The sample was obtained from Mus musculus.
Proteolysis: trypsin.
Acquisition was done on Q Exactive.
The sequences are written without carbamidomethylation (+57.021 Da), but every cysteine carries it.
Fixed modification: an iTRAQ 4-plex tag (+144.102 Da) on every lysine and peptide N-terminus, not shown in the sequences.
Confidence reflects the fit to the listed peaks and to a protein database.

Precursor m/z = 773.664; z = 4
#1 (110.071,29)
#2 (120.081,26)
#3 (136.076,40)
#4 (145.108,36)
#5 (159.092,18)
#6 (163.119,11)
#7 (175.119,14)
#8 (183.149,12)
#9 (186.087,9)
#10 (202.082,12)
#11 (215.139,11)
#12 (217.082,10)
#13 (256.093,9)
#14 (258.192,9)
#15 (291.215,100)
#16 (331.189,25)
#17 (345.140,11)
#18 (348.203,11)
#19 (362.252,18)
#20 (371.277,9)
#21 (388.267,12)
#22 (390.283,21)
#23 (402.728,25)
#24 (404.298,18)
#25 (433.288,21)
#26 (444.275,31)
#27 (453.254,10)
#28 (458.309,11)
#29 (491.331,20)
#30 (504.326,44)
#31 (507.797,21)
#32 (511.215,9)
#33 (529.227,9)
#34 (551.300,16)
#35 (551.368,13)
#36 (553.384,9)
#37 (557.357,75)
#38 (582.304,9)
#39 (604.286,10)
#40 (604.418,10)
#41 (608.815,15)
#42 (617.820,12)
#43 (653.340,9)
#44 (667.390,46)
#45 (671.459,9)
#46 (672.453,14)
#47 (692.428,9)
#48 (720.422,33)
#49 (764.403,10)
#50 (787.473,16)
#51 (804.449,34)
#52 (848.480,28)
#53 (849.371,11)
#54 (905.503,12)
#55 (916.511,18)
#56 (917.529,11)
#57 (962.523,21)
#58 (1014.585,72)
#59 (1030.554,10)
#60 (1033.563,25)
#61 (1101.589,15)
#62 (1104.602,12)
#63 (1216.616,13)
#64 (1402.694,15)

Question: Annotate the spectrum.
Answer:
291.215 → y1
557.357 → b3
1014.585 → y8
667.390 → y5
504.326 → y4
136.076 → immonium Y
145.108 → cleaved tag
804.449 → y6
720.422 → b4
444.275 → b2
110.071 → immonium H
848.480 → b5
402.728 → y6++
1033.563 → b8
331.189 → b1
433.288 → y3
962.523 → b7
507.797 → y8++
362.252 → y2
159.092 → immonium W
1216.616 → b10-H2O
202.082 → int. NS
905.503 → b6
917.529 → y7
345.140 → int. DTGA
215.139 → int. IT
348.203 → int. PIH
217.082 → int. TD
186.087 → int. QG
692.428 → a4
582.304 → int. PIHYA
653.340 → int. PIHYAA

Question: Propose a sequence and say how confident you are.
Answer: WLLYQGGANSAITTDTGALPIHYAAAK
Certainty: 99%
Alternative assignments: none

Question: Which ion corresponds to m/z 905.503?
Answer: At m/z 905.503: b6, corresponding to the first 6 residues (WLLYQG), charge 1+.

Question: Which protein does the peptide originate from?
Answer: Espin (Espn, Q9ET47), residues 122 to 148.